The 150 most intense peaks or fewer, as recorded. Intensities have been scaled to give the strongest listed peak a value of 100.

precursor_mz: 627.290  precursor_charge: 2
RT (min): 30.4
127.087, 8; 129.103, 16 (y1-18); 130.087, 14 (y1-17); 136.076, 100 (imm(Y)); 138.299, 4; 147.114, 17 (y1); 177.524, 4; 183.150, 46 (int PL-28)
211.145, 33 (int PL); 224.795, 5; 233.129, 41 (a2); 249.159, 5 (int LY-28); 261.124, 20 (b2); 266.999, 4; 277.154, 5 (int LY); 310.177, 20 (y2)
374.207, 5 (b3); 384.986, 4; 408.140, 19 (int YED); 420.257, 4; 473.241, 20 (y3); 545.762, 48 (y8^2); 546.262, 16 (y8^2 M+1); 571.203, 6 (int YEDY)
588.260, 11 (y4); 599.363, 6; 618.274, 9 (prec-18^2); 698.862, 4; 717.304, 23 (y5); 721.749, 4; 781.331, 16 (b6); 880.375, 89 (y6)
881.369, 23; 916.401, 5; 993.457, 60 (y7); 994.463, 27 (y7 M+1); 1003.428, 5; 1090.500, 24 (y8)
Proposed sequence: YPLYEDYYK
How sure: 0.99
Alternative assignments: none found
Explained intensity: 90%; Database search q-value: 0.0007; Protein: Hexamerin (ANN_14361, A0ABQ8SW43); Location: 366-374; Taxon: Periplaneta americana; Residues the ladder does not order: none

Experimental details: The sample derives from Periplaneta americana. Conditions of this sample: material: brain tissue; treatment: commercial pesticide (Laxman Rekha). Digestion protease: trypsin. Fragmentation: HCD; instrument: Q Exactive.